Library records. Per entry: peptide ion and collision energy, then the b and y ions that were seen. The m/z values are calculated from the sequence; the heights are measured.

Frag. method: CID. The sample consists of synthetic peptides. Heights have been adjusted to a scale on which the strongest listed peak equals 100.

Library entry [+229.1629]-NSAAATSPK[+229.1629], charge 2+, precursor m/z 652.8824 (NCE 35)
{344.213, 11} "b1"
{376.276, 17} "y1"
{402.245, 1} "y6++"
{431.245, 14} "b2"
{437.763, 5} "y7++"
{473.328, 68} "y2"
{481.279, 1} "y8++"
{502.282, 21} "b3"
{560.361, 30} "y3"
{573.319, 39} "b4"
{644.357, 100} "b5"
{661.408, 17} "y4"
{732.445, 19} "y5"
{745.404, 28} "b6"
{803.482, 22} "y6"
{832.436, 26} "b7"
{874.520, 14} "y7"
{929.489, 4} "b8"
{961.552, 14} "y8"

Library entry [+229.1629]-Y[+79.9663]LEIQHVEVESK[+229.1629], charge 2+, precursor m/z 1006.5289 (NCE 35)
{376.276, 20} "y1"
{463.308, 27} "y2"
{473.200, 13} "b1"
{528.798, 3} "y7++"
{586.284, 12} "b2"
{592.350, 28} "y3"
{596.802, 2} "b7++"
{661.323, 4} "b8++"
{691.419, 28} "y4"
{710.857, 3} "b9++"
{715.327, 41} "b3"
{770.433, 5} "y11++"
{775.379, 2} "b10++"
{820.461, 56} "y5"
{828.411, 37} "b4"
{919.530, 48} "y6"
{956.469, 100} "b5"
{1056.589, 46} "y7"
{1093.528, 27} "b6"
{1184.647, 31} "y8"
{1192.596, 27} "b7"
{1297.731, 23} "y9"
{1321.639, 24} "b8"
{1420.708, 17} "b9"
{1426.774, 10} "y10"
{1539.858, 14} "y11"
{1549.750, 24} "b10"
{1636.782, 9} "b11"

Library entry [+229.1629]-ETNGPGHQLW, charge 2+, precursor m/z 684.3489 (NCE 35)
{359.213, 2} "b1"
{446.240, 2} "y3"
{460.260, 1} "b2"
{461.733, 14} "b7++"
{525.762, 94} "b8++"
{574.303, 8} "b3"
{582.304, 100} "b9++"
{631.325, 5} "b4"
{640.320, 2} "y5"
{737.373, 2} "y6"
{785.399, 6} "b6"
{794.394, 3} "y7"
{922.458, 15} "b7"
{1009.485, 1} "y9"
{1050.517, 2} "b8"

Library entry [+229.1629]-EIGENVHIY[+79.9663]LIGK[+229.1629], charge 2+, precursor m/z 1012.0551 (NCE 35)
{359.213, 18} "b1"
{376.276, 89} "y1"
{433.297, 58} "y2"
{472.297, 20} "b2"
{504.769, 7} "b7++"
{508.293, 5} "y6++"
{529.318, 21} "b3"
{546.381, 23} "y3"
{561.311, 8} "b8++"
{576.823, 13} "y7++"
{626.357, 7} "y8++"
{658.361, 48} "b4"
{659.465, 32} "y4"
{682.826, 10} "b9++"
{683.378, 12} "y9++"
{739.368, 25} "b10++"
{772.404, 53} "b5"
{776.410, 16} "y11++"
{795.910, 12} "b11++"
{824.421, 24} "b12++"
{832.952, 29} "y12++"
{871.472, 100} "b6"
{902.495, 70} "y5"
{1008.531, 2} "b7"
{1015.579, 6} "y6"
{1121.615, 57} "b8"
{1152.638, 67} "y7"
{1251.706, 24} "y8"
{1364.645, 9} "b9"
{1365.749, 34} "y9"
{1477.729, 19} "b10"
{1494.792, 2} "y10"
{1551.813, 24} "y11"
{1590.813, 36} "b11"
{1647.834, 27} "b12"
{1664.897, 14} "y12"

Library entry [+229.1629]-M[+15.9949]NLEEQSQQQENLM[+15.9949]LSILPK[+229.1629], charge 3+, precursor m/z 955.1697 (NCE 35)
{376.276, 19} "y1"
{377.206, 5} "b1"
{473.328, 100} "y2"
{491.249, 2} "b2"
{523.828, 3} "y7++"
{580.370, 1} "y8++"
{586.413, 49} "y3"
{604.333, 4} "b3"
{637.391, 2} "y9++"
{699.497, 17} "y4"
{701.912, 3} "y10++"
{733.375, 11} "b4"
{765.942, 5} "y11++"
{786.529, 24} "y5"
{829.971, 2} "y12++"
{862.418, 10} "b5"
{894.000, 6} "y13++"
{899.613, 13} "y6"
{937.516, 18} "y14++"
{990.476, 12} "b6"
{1001.546, 1} "y15++"
{1046.648, 6} "y7"
{1066.067, 7} "y16++"
{1077.508, 4} "b7"
{1130.588, 84} "y17++"
{1159.732, 2} "y8"
{1187.130, 3} "y18++"
{1205.567, 7} "b8"
{1273.775, 2} "y9"
{1333.625, 9} "b9"
{1402.818, 2} "y10"
{1461.684, 5} "b10"
{1530.876, 1} "y11"
{1590.727, 4} "b11"
{1704.770, 3} "b12"
{1817.854, 4} "b13"

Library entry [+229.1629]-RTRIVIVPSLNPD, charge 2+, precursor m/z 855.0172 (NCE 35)
{345.140, 2} "y3"
{386.271, 3} "b1"
{484.832, 3} "b6++"
{534.366, 9} "b7++"
{545.257, 2} "y5"
{582.893, 3} "b8++"
{611.861, 3} "y11++"
{626.409, 8} "b9++"
{642.309, 12} "y6"
{643.420, 6} "b3"
{662.385, 3} "y12++"
{682.951, 16} "b10++"
{739.972, 100} "b11++"
{741.378, 18} "y7"
{756.504, 5} "b4"
{788.498, 47} "b12++"
{953.530, 2} "y9"
{968.657, 6} "b6"
{1066.614, 2} "y10"
{1067.725, 19} "b7"
{1222.715, 2} "y11"
{1323.763, 5} "y12"
{1364.894, 2} "b10"
{1478.937, 2} "b11"

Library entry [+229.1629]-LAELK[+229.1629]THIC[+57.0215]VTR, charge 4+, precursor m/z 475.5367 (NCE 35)
{175.119, 6} "y1"
{268.136, 2} "y4++"
{276.167, 5} "y2"
{324.679, 20} "y5++"
{343.254, 5} "b1"
{375.235, 26} "y3"
{393.208, 16} "y6++"
{414.291, 5} "b2"
{415.243, 4} "y8+++"
{417.932, 47} "b7+++"
{443.732, 5} "y7++"
{452.938, 38} "y9+++"
{455.627, 25} "b8+++"
{507.342, 32} "b5++"
{508.971, 16} "b9+++"
{519.631, 4} "y11+++"
{535.266, 89} "y4"
{541.993, 6} "b10+++"
{543.334, 27} "b3"
{557.865, 100} "b6++"
{575.676, 11} "b11+++"
{622.361, 4} "y8++"
{626.395, 55} "b7++"
{648.350, 48} "y5"
{656.418, 4} "b4"
{682.937, 4} "b8++"
{743.424, 2} "y10++"
{778.943, 2} "y11++"
{785.409, 5} "y6"
{886.456, 2} "y7"

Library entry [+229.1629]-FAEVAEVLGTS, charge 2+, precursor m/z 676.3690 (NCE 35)
{377.203, 40} "y4"
{476.271, 20} "y5"
{577.318, 80} "b3"
{605.314, 40} "y6"
{747.424, 10} "b5"
{876.466, 40} "b6"
{975.499, 100} "y10"
{1088.619, 60} "b8"
{1145.640, 30} "b9"

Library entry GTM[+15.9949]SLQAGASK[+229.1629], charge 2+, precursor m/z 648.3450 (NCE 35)
{306.112, 3} "b3"
{376.276, 37} "y1"
{393.144, 2} "b4"
{452.277, 2} "y7++"
{463.308, 70} "y2"
{495.793, 1} "y8++"
{506.228, 19} "b5"
{534.345, 26} "y3"
{569.310, 13} "y9++"
{591.366, 100} "y4"
{619.834, 7} "y10++"
{634.286, 18} "b6"
{662.403, 68} "y5"
{705.324, 35} "b7"
{762.345, 11} "b8"
{790.462, 67} "y6"
{833.382, 28} "b9"
{903.546, 11} "y7"
{920.414, 16} "b10"
{990.578, 9} "y8"

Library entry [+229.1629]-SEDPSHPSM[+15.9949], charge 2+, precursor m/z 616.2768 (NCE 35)
{253.085, 7} "y2"
{350.138, 45} "y3"
{441.711, 7} "b6++"
{446.245, 3} "b2"
{487.197, 3} "y4"
{490.238, 3} "b7++"
{533.754, 16} "b8++"
{561.272, 100} "b3"
{671.282, 53} "y6"
{745.357, 10} "b5"
{786.309, 1} "y7"
{882.415, 85} "b6"

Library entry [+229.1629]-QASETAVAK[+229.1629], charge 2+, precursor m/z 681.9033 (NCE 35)
{309.213, 4} "y4++"
{358.229, 41} "b1"
{359.737, 2} "y5++"
{376.276, 68} "y1"
{424.258, 3} "y6++"
{429.266, 26} "b2"
{447.313, 62} "y2"
{503.293, 2} "y8++"
{516.298, 29} "b3"
{546.381, 34} "y3"
{617.418, 100} "y4"
{645.341, 68} "b4"
{718.466, 52} "y5"
{746.388, 19} "b5"
{817.425, 29} "b6"
{847.509, 19} "y6"
{916.494, 43} "b7"
{934.541, 38} "y7"
{987.531, 30} "b8"
{1005.578, 51} "y8"

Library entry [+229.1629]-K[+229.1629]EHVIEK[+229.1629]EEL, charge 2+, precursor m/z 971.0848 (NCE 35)
{495.289, 24} "y6++"
{533.345, 2} "b5++"
{587.428, 18} "b1"
{597.866, 2} "b6++"
{716.471, 23} "b2"
{747.445, 30} "y4"
{776.495, 32} "b7++"
{841.016, 53} "b8++"
{853.530, 19} "b3"
{876.488, 19} "y5"
{905.538, 100} "b9++"
{952.598, 55} "b4"
{989.572, 20} "y6"
{1065.682, 19} "b5"
{1088.640, 11} "y7"
{1194.725, 24} "b6"
{1225.699, 28} "y8"
{1354.742, 16} "y9"

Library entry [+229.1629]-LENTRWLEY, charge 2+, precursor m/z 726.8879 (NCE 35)
{343.254, 4} "b1"
{422.248, 8} "b5++"
{472.297, 7} "b2"
{515.288, 7} "b6++"
{571.830, 12} "b7++"
{586.340, 6} "b3"
{636.351, 100} "b8++"
{687.387, 3} "b4"
{766.388, 1} "y5"
{843.489, 3} "b5"
{867.436, 2} "y6"
{981.479, 7} "y7"
{1029.568, 3} "b6"
{1110.521, 7} "y8"
{1142.652, 1} "b7"